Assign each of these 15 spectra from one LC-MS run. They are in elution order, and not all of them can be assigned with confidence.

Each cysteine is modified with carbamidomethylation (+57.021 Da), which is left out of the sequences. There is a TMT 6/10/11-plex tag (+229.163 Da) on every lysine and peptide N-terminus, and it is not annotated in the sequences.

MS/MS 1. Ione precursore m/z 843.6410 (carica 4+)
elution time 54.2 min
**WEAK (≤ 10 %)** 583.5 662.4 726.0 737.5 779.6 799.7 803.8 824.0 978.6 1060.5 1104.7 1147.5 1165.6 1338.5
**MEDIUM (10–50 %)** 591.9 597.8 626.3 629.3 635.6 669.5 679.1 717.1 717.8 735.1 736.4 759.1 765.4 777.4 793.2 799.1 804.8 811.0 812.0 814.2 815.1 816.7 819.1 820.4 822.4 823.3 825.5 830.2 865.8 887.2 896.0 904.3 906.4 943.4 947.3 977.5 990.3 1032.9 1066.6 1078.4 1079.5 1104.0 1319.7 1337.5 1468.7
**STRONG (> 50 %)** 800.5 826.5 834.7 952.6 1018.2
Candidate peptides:
  KREEEEEEEGSIMN[Deamidated]GSTAEDEEQTR (confidence 0.95)
Marked peaks: 834.7 [y15^2]; 952.6 [b12^2]; 1018.2 [b13^2]; 765.4 [b16^3]; 736.4 [b15^3]; 799.1 [b17^3]; 679.1 [b13^3]; 735.1 [y13^2]; 977.5 [y8]; 777.4 [y6]; 1104.0 [b15^2]; 635.6 [b12^3]; 906.4 [y7]; 1078.4 [y9]; 904.3 [b20^3]; 669.5 [y12^2]; 1337.5 [y12]; 1066.6 [b14-H2O^2 or b24^3]; 896.0 [b11^2]; 947.3 [b21^3]; 1468.7 [y13]; 1079.5 [y9 iso1]; 1165.6 [y10]; 824.0 [b9^2]; 1338.5 [y12 iso1]; 583.5 [y10^2]; 1147.5 [b16^2 or y10-H2O]; 978.6 [y8 iso1]; 1060.5 [y9-H2O]; 662.4 [y5]

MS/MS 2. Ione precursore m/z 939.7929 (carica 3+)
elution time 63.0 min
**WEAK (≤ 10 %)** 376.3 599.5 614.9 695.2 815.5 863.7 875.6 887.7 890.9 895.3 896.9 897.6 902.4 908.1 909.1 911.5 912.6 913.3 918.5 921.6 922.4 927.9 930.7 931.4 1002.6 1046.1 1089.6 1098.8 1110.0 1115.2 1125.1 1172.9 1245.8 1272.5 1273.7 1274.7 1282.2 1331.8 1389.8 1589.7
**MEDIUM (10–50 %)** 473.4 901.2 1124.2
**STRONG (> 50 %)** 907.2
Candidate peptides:
  AQAVSEEEEEEEGKSSS[Phospho]PK (confidence 0.90)
  AQAVSEEEEEEEGKSS[Phospho]SPK (confidence 0.05)
Marked peaks (first sequence): 907.2 [parent-H3PO4^3]; 1124.2 [b17-H3PO4^2]; 473.4 [y2]; 1331.8 [b10]; 1046.1 [b15^2]; 1589.7 [b12]

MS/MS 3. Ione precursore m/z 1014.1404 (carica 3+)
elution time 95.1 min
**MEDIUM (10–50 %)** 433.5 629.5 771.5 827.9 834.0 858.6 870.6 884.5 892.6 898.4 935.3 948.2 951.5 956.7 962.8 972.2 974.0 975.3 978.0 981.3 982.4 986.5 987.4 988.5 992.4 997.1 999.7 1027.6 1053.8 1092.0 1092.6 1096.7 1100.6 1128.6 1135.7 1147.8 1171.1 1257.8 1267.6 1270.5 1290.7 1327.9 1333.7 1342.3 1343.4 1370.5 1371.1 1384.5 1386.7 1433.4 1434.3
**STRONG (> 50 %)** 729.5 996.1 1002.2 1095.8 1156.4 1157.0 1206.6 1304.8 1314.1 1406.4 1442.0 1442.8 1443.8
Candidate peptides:
  ALSQAAVEEEEEEEEEEEPAQGK, carrying a sodium ion in place of a proton (+21.982 Da) at an undetermined site (confidence 0.90)
Marked peaks: 1156.4 [b18^2]; 729.5 [y5]; 1314.1 [y21^2]; 1206.6 [y19^2]; 1304.8 [b21^2]; 999.7 [b8]; 1092.0 [b17^2]; 870.6 [b7]; 956.7 [y14^2]; 892.6 [y13^2]; 987.4 [y7]; 1135.7 [y17^2]; 1370.5 [y22^2]; 1257.8 [b10]; 962.8 [b15^2]; 771.5 [b6]; 1147.8 [b18-H2O^2]; 629.5 [b4]; 1386.7 [b11]; 1128.6 [b9]; 948.2 [y14-H2O^2]; 1027.6 [b16^2]; 1171.1 [y18^2]; 433.5 [y2]; 988.5 [y7 iso1]; 1270.5 [y20^2]; 827.9 [y12^2]; 1267.6 [y9]; 1100.6 [a9]; 858.6 [y6]

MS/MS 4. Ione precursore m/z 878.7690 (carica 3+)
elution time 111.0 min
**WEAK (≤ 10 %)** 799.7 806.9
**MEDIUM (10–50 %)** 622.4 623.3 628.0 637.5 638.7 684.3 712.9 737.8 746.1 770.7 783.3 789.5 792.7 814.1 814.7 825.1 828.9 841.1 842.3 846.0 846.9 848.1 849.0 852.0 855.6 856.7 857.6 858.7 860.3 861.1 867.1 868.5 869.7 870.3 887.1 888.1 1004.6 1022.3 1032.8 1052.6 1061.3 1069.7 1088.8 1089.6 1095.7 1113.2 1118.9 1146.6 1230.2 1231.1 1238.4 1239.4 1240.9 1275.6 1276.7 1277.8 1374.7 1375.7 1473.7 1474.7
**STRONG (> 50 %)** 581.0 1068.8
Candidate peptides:
  IFCCHGGLSPDLQSMEQIRR as its M+1 isotope (confidence 0.35)
Marked peaks: 581.0 [y9^2]; 1473.7 [b11]; 638.7 [y10^2]; 1474.7 [b11 iso1]; 1230.2 [b19^2]; 1095.7 [b17^2]; 1004.6 [b6]; 1275.6 [y10]; 622.4 [a3]; 1061.3 [b7]

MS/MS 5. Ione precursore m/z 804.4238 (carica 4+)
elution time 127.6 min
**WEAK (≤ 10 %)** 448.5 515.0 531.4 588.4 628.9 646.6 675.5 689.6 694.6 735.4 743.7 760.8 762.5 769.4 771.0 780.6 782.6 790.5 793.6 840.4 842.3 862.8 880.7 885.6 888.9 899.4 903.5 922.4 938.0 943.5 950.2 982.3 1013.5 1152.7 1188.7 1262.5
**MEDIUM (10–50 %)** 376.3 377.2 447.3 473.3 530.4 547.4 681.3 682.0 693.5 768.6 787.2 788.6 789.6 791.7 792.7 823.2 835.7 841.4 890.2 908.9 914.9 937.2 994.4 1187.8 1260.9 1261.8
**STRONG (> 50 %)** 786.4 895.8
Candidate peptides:
  QALKEFGEPWDLNSGDGAFYGPK as its M+1 isotope (confidence 0.70)
  QALKEFGEPWDLN[Deamidated]SGDGAFYGPK (confidence 0.15)
Marked peaks (first sequence): 530.4 [y3]; 473.3 [y2]; 681.3 [b8^2]; 1187.8 [b18^2]; 937.2 [b12^2]; 693.5 [y4]; 823.2 [b10^2]; 376.3 [y1]; 994.4 [b13^2]; 675.5 [y4-H2O]; 840.4 [y5]; 531.4 [y3 iso1]; 588.4 [b6^2]; 694.6 [y4 iso1]; 515.0 [b5^2]; 880.7 [b11^2]

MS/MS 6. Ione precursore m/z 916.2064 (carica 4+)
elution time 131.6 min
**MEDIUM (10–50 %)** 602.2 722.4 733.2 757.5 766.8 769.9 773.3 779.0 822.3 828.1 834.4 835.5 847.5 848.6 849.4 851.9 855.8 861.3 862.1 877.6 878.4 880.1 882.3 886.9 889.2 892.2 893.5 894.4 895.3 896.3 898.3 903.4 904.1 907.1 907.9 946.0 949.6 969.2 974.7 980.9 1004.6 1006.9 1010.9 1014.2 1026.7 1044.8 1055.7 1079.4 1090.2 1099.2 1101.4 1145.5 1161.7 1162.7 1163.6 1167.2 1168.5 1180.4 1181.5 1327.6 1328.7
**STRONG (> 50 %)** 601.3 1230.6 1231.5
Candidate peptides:
  MFVDLNPDSDKIIYSHFTCATDTENIR as its M+1 isotope (confidence 0.98)
Marked peaks: 1230.6 [b9-H2O]; 1231.5 [b9-H2O iso1]; 1180.4 [y10]; 1099.2 [b15^2]; 1079.4 [y9]; 848.6 [y7]; 1327.6 [y11]; 1161.7 [b8]; 1181.5 [y10 iso1]; 1055.7 [b14^2]; 949.6 [b6]; 722.4 [b4]; 1162.7 [b8 iso1]; 1328.7 [y11 iso1]; 849.4 [y7 iso1]

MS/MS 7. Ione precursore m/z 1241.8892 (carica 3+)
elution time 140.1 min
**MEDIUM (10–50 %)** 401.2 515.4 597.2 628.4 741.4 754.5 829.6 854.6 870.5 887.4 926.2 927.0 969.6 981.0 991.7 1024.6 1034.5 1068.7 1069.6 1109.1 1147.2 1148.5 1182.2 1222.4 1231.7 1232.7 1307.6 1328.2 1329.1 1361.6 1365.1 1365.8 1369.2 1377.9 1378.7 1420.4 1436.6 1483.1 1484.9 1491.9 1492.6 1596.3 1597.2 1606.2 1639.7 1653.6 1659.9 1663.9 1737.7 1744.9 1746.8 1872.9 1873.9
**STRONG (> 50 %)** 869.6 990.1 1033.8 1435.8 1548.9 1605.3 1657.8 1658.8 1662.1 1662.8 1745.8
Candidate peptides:
  HDDSSDN[Deamidated]FCEADDIQSPEAEYVDLLLNPER (confidence 0.75)
  HDDSSDNFCEADDIQ[Deamidated]SPEAEYVDLLLNPER (confidence 0.10)
Marked peaks (first sequence): 1605.3 [b26^2]; 1548.9 [b25^2]; 1662.1 [b27^2]; 1033.8 [b16^2]; 1435.8 [b23^2]; 1657.8 [y14]; 1491.9 [b24^2]; 1147.2 [b18^2]; 1377.9 [b22^2]; 969.6 [y8]; 515.4 [y4]; 1872.9 [y16]; 1483.1 [b24-H2O^2]; 1068.7 [y9]; 628.4 [y5]; 1744.9 [y15]; 1873.9 [y16 iso1]; 1596.3 [b26-H2O^2]; 854.6 [y7]; 1148.5 [b8]; 1231.7 [y10]; 597.2 [b3]; 401.2 [y3]; 829.6 [y14^2]; 1232.7 [y10 iso1]; 741.4 [y6]; 1369.2 [b22-H2O^2]

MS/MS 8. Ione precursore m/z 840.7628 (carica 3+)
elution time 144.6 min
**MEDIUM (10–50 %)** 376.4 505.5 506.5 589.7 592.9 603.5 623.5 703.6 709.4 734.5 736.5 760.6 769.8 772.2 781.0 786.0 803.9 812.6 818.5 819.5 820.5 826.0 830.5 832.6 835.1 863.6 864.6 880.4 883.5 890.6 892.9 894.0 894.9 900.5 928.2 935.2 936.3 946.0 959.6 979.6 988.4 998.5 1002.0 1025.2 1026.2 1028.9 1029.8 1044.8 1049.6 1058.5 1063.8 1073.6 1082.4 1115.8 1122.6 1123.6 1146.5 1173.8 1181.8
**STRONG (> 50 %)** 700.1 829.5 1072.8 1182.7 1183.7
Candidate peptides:
  FSWAQGTDTILADEMGLGK, carrying a sodium ion in place of a proton (+21.982 Da) at an undetermined site (confidence 0.90)
Marked peaks: 829.5 [b13^2]; 1072.8 [y18^2]; 700.1 [y11^2]; 894.0 [b14^2]; 863.6 [y6]; 1044.8 [b17^2]; 734.5 [y5]; 900.5 [y15^2]; 988.4 [b16^2]; 936.3 [y16^2]; 603.5 [y4]; 376.4 [y1]; 835.1 [parent-H2O^3]; 1122.6 [b8]; 959.6 [b15^2]; 864.6 [y6 iso1]; 592.9 [y9^2]

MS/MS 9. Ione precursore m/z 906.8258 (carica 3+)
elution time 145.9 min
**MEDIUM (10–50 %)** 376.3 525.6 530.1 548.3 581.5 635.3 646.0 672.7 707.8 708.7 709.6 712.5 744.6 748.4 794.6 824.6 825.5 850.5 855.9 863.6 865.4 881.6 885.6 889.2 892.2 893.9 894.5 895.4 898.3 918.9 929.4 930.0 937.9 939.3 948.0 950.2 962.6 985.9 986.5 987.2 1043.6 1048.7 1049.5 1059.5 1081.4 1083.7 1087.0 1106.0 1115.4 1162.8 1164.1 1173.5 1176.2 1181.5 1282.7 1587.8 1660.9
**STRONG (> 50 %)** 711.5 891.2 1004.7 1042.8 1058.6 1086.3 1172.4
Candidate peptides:
  SINPDEAVAYGAAVQAAILSGDK (confidence 0.90)
Marked peaks: 1042.8 [b19^2]; 1086.3 [b20^2]; 1172.4 [b22^2]; 985.9 [b18^2]; 635.3 [y4]; 548.3 [y3]; 376.3 [y1]; 794.6 [b14^2]; 893.9 [b16^2]; 929.4 [b17^2]; 1587.8 [b14]; 748.4 [y5]; 885.6 [b6]

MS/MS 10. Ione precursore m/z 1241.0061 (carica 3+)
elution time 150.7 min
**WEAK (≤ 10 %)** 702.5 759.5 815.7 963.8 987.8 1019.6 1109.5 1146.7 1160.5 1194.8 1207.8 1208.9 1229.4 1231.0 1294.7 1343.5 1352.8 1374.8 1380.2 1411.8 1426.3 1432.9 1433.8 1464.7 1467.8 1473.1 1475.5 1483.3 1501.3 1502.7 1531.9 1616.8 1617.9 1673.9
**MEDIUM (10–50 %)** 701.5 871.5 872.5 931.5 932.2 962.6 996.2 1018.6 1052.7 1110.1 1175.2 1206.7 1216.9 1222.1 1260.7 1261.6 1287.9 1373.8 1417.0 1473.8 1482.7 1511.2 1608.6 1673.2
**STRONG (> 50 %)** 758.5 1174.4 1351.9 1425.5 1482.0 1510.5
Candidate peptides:
  KEVFPFPEVSQDELNEINQFLGPVEK as its M+1 isotope (confidence 0.85)
  KEVFPFPEVSQDELN[Deamidated]EINQFLGPVEK (confidence 0.10)
Marked peaks (first sequence): 1482.0 [b21^2]; 758.5 [y5]; 1174.4 [b16^2]; 1510.5 [b22^2]; 1425.5 [b20^2]; 1351.9 [b19^2]; 871.5 [y6]; 1287.9 [b18^2]; 1018.6 [y7]; 996.2 [b13^2]; 1052.7 [b14^2]; 1260.7 [y9]; 701.5 [y4]; 1673.2 [b25^2]; 962.6 [b4]; 1206.7 [b6]; 1373.8 [y10]; 931.5 [b12^2]; 1261.6 [y9 iso1]; 872.5 [y6 iso1]; 1608.6 [b24^2]; 1207.8 [b6 iso1]; 1502.7 [y24^2 or y11]; 1231.0 [b17^2]; 1146.7 [y8]; 815.7 [b3]; 1374.8 [y10 iso1]; 1019.6 [y7 iso1]; 1380.2 [y22^2]; 1531.9 [b9]; 1109.5 [b15^2]; 1432.9 [b8]; 702.5 [y4 iso1]; 759.5 [y5 iso1]; 1616.8 [y12]; 963.8 [b4 iso1]; 1617.9 [y12 iso1]; 1501.3 [b22-H2O^2]; 1433.8 [b8 iso1]

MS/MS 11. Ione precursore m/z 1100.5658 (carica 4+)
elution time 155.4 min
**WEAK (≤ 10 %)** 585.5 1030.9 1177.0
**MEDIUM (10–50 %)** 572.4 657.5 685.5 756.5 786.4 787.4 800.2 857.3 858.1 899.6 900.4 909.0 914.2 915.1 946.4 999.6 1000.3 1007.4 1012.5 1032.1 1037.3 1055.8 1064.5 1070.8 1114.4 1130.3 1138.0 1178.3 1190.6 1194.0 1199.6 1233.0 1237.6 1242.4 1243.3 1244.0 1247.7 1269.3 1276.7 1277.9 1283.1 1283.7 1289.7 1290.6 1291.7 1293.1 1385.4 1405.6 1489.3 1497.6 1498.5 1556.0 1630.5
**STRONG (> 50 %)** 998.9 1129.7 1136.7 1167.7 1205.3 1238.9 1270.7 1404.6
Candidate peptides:
  QWIVFDGDVDPEWVENLN[Deamidated]SVLDDNKLLTLPNGER (confidence 0.75)
  QWIVFDGDVDPEWVEN[Deamidated]LNSVLDDNKLLTLPNGER (confidence 0.15)
  QWIVFDGDVDPEWVENLNSVLDDN[Deamidated]KLLTLPNGER (confidence 0.05)
Marked peaks (first sequence): 1136.7 [b17^2]; 1404.6 [b10]; 786.4 [y7]; 1498.5 [y24^2]; 1064.5 [y17^2]; 685.5 [y6]; 1289.7 [b9]; 914.2 [y14^2]; 572.4 [y5]; 1556.0 [y25^2]; 1190.6 [b8]; 756.5 [b4]; 899.6 [y8]; 1385.4 [y22^2]; 1194.0 [b18^2]; 1405.6 [b10 iso1]; 1070.8 [y26^3]; 787.4 [y7 iso1]; 1007.4 [y16^2]; 1178.3 [y19^2]; 900.4 [y8 iso1]; 1290.6 [b9 iso1]; 657.5 [b3]; 1055.8 [y17-H2O^2]; 1012.5 [y9]; 800.2 [y12^2]; 1237.6 [b19^2]

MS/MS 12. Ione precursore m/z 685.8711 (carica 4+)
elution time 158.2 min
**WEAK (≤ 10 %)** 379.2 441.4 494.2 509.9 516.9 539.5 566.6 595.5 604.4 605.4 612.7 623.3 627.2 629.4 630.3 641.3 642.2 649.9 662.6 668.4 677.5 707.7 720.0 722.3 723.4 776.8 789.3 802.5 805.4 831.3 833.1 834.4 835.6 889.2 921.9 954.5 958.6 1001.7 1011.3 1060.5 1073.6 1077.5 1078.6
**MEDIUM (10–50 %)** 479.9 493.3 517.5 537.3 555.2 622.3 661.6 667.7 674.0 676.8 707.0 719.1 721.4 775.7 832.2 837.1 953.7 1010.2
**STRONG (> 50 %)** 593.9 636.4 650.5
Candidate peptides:
  LHAATPPTFGVDLINELVENFGR as its M+1 isotope (confidence 0.99)
Marked peaks: 832.2 [b14^2]; 775.7 [b13^2]; 953.7 [b16^2]; 622.3 [y5]; 661.6 [b11^2]; 719.1 [b12^2]; 721.4 [y6]; 1010.2 [b17^2]; 493.3 [y4]; 623.3 [y5 iso1]; 834.4 [y7]; 723.4 [b5]; 722.3 [y6 iso1]; 889.2 [b15^2]; 379.2 [y3]; 1077.5 [y9]; 1060.5 [y9-NH3]; 835.6 [y7 iso1]; 802.5 [b6-H2O]; 494.2 [y4 iso1]

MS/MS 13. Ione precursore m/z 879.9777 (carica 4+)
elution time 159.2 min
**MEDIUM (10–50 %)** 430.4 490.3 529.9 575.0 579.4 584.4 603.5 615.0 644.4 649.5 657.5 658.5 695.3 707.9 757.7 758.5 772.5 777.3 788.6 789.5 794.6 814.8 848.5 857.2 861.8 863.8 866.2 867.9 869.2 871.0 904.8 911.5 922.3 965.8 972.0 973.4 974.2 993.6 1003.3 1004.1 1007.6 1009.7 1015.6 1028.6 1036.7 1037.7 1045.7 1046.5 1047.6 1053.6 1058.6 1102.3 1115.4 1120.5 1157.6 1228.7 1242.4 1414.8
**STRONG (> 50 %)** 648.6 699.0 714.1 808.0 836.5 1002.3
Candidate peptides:
  TVPPAVTGITFLSGGQSEEEASINLNAINK as its M+1 isotope (confidence 0.85)
Marked peaks: 1002.3 [y17^2]; 714.1 [b12^2]; 757.7 [b13^2]; 1045.7 [y18^2]; 644.4 [y10^2]; 490.3 [y2]; 1102.3 [y19^2]; 1115.4 [b20^2]; 603.5 [y3]; 794.6 [b6]; 788.6 [y5]; 973.4 [y16^2]; 657.5 [y4-NH3 or b11^2]; 814.8 [b15^2]; 1047.6 [b9-H2O]; 430.4 [b2]; 922.3 [b17^2]; 695.3 [b5]; 1015.6 [y7]

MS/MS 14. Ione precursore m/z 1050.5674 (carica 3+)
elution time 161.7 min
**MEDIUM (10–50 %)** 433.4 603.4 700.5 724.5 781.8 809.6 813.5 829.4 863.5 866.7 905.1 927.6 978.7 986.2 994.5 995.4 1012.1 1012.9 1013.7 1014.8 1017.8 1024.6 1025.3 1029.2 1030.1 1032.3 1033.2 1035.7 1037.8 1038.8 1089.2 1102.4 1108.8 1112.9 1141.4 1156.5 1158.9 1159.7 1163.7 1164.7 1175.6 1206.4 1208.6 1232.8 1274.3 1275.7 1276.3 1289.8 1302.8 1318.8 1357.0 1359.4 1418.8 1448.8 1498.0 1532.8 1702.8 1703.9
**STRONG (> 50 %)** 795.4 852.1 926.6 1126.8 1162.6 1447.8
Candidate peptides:
  GLNWLISLYENGIN[Deamidated]GILADEMGLGK (confidence 0.95)
Marked peaks: 926.6 [b6]; 795.4 [b12^2]; 1162.6 [y9]; 852.1 [b13^2]; 1126.8 [b8]; 1447.8 [y12]; 978.7 [y7]; 433.4 [y2]; 1359.4 [b23^2]; 1289.8 [b9]; 1163.7 [y9 iso1]; 603.4 [y4]; 863.5 [y6]; 994.5 [b16^2]; 1013.7 [b7]; 866.7 [y15^2]; 1418.8 [b10]; 1108.8 [b8-H2O]; 700.5 [b4]; 724.5 [y12^2]; 813.5 [b5]; 1448.8 [y12 iso1]; 1532.8 [b11]; 1275.7 [y10]; 809.6 [y14^2]; 927.6 [b6 iso1]; 1274.3 [b21^2]; 1318.8 [y22^2]; 1302.8 [b22^2]; 1012.9 [y17^2]; 1208.6 [b20^2]; 1112.9 [y19^2]

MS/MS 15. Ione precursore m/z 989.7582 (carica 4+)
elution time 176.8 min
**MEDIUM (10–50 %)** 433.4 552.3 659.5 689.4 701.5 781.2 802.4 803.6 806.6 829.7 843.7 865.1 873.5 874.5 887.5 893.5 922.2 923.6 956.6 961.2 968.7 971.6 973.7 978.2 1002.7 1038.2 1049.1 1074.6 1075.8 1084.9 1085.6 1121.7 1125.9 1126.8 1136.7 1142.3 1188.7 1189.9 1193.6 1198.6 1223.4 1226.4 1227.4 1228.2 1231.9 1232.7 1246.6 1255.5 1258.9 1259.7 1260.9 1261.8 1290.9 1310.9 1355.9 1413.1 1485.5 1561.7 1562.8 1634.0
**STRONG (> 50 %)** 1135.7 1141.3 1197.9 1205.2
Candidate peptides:
  IPNFWVTTFVNHPQVSALLGEEDEEALHYLTR as its M+1 isotope (confidence 0.60)
  IPNFWVTTFVN[Deamidated]HPQVSALLGEEDEEALHYLTR (confidence 0.20)
  IPNFWVTTFVNHPQ[Deamidated]VSALLGEEDEEALHYLTR (confidence 0.05)
Marked peaks (first sequence): 1135.7 [y20^2]; 1205.2 [y31^3]; 1197.9 [b19^2]; 1141.3 [b18^2]; 689.4 [y5]; 923.6 [y24^3]; 1084.9 [b17^2]; 873.5 [y7]; 1189.9 [b29^3]; 1290.9 [b21^2]; 802.4 [y6]; 887.5 [b5]; 1561.7 [y13]; 843.7 [b12^2]; 552.3 [y4]; 1413.1 [b23^2]; 1310.9 [y23^2]; 1226.4 [b20^2]; 1075.8 [b17-H2O^2]; 701.5 [b4]; 973.7 [y17^2]; 1246.6 [y10]; 1634.0 [b27^2]; 803.6 [y6 iso1]; 874.5 [y7 iso1]; 1485.5 [y26^2]; 1188.7 [b8]; 1049.1 [b16^2]; 1562.8 [y13 iso1]; 1085.6 [y28^3]

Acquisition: This sample is of Homo sapiens origin. The proteins underwent trypsin digestion. The peptide ions were fragmented by CID; the mass spectrometer was Orbitrap Fusion Lumos. Fragments were measured at unit resolution, so match them within 0.5 m/z.